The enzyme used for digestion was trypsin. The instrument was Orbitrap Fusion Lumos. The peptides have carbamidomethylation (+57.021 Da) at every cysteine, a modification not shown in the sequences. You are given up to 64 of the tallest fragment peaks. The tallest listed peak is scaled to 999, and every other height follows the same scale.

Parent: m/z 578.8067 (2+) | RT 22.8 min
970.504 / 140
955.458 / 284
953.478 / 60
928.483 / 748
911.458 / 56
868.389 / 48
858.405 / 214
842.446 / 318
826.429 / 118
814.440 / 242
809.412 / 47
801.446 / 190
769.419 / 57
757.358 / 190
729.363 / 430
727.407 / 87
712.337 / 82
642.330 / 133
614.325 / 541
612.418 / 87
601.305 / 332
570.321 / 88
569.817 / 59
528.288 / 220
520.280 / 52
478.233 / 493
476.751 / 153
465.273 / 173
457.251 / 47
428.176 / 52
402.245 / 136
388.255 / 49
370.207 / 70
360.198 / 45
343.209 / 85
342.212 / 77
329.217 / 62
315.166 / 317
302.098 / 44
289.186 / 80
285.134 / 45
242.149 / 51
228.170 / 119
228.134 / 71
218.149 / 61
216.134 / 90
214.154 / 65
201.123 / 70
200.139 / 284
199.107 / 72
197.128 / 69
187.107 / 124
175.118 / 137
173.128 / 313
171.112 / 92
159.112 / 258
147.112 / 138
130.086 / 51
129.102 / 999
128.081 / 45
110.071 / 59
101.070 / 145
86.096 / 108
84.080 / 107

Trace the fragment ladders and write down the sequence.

The precursor appears at m/z 578.8067 with charge 2+; its neutral mass is 1155.599 Da.

From the C-terminus, the y series, with water plus one proton (19.018) as its origin:
y1 175.118: +156.100 = R
y3 343.209: +168.091 = perhaps A + P (order unknown)
y4 457.251: +114.042 = N
y6 601.305: +144.054 = perhaps G + S (order unknown)
y7 729.363: +128.058 = Q
y8 842.446: +113.083 = L/I
y9 970.504: +128.058 = Q
Difference between MH+ and the last y ion: 186.10 = perhaps S + V (order unknown)

The b ions, taken from the N-terminus, build up from a proton (1.007):
b2 187.107: +186.100 = perhaps S + V (order unknown)
b3 315.166: +128.059 = Q
b(n) 911.458: +596.292 = unidentified residues
Delta mass, final b ion to full peptide (MH+ minus water): 227.14 = perhaps A + R, or L/I + N, or Q + V (order unknown)

Across the two ladders, b 911.458 to the complement of y 343.209: 97.05 = P
Across the two ladders, b 911.458 to the complement of y 175.118: 71.04 = A

Reading, N- to C-terminus: [gap 186.100]QLQ[gap 144.054]NPAR (unresolved stretches are given as masses). L = Leu or Ile.

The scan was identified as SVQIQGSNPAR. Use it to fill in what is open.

The gap of 186.100 is SV, calculated 186.100.
The gap of 144.054 is GS, calculated 144.053.
Whole peptide: calculated 1155.600 Da, measured 1155.599.

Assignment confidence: 0.99
Explained peaks: 729.36: y7; 601.31: y6; 842.45: y8; 315.17: b3; 159.11: a2; 476.75: y9-H2O++; 101.07: Q immonium; 970.50: y9; 175.12: y1; 187.11: b2; 86.10: L/I immonium; 343.21: y3; 712.34: y7-NH3; 370.21: int QIQ; 953.48: y9-NH3; 911.46: b9; 457.25: y4
Likely co-fragmented peptide: VKNSLPDVQR, 2+, precursor 578.33. Ions: 228.17: b2; 342.21: b3; 402.25: y3; 614.33: y5; 727.41: y6; 814.44: y7; 928.48: y8